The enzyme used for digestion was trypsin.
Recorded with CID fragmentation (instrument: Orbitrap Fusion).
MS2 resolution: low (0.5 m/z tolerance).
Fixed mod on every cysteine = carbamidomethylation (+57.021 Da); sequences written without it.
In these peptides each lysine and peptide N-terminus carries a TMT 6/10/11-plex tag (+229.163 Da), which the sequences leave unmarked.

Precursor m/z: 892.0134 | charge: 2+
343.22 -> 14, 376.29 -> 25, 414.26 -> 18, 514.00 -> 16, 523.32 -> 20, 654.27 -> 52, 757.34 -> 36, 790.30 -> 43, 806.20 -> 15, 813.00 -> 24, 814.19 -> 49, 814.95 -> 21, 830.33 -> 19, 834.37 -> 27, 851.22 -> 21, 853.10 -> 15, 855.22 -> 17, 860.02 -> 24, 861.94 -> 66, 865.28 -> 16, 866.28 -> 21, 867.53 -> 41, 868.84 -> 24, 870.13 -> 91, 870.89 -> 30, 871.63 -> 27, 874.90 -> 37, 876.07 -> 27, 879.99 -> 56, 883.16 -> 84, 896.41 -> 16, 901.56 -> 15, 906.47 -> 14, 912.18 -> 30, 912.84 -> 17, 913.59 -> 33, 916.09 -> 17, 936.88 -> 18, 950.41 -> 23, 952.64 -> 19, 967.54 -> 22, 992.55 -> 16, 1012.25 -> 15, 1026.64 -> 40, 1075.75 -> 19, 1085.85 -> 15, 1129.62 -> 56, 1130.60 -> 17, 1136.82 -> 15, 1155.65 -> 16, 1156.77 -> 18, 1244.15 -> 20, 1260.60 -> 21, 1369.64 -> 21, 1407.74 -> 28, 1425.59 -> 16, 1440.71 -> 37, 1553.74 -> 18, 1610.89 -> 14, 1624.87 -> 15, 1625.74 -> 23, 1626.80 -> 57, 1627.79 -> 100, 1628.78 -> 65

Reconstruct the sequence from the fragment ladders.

The precursor has m/z 892.0134 and charge 2+, which gives a neutral mass of 1782.012 Da.

In the y series, reading runs from the C-terminus and begins at water plus a proton (19.018):
y1 376.29: +357.27 = K(+229.16)
y2 523.32: +147.03 = F
y3 654.27: +130.95 = M
y5 870.13: +215.86 = a mass that would fit D + T, or E + S
y6 1026.64: +156.51 = R
y7 1155.65: +129.01 = E
y9 1369.64: +213.99 = a mass that would fit D + V, or L/I + T
y10 1440.71: +71.07 = A
Whole peptide (MH+) minus the last y ion: 342.31 = L/I with the terminal +229.16

b series read N-terminus first; origin at a proton (1.007):
b1 343.22: +342.21 = L/I with the terminal +229.16
b2 414.26: +71.04 = A
b? 757.34: +343.08 = an unresolved gap
b? 913.59: +156.25 = R
b? 1129.62: +216.03 = a mass that would fit D + T, or E + S
b? 1260.60: +130.98 = M
b? 1407.74: +147.14 = F
From the end of the b ladder to the whole peptide (MH+, less water): 357.27 = K(+229.16)

Sequence with mass gaps: LA<213.99>ER<216.03>MFK. L = Leu or Ile.

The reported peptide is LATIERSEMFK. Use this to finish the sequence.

The gap of 213.99 is TI, calculated 214.132.
The gap of 216.03 is SE, calculated 216.075.
The whole peptide comes to 1782.012 Da, against 1782.012 measured.

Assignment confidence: 99%
What each peak is: 376.29 is y1 +K, 523.32 is y2 +F, 654.27 is y3 +M, 870.13 is y5 +SE, 1026.64 is y6 +R, 514.00 is y6 2+, 1155.65 is y7 +E, 1369.64 is y9 +TI, 1440.71 is y10 +A, 343.22 is b1 +L, 414.26 is b2 +A, 757.34 is b5 +TIE, 913.59 is b6 +R, 1129.62 is b8 +SE, 1260.60 is b9 +M, 1407.74 is b10 +F, 896.41 is b6-NH3, 883.16 is precursor-H2O 2+, 1130.60 is b8 iso1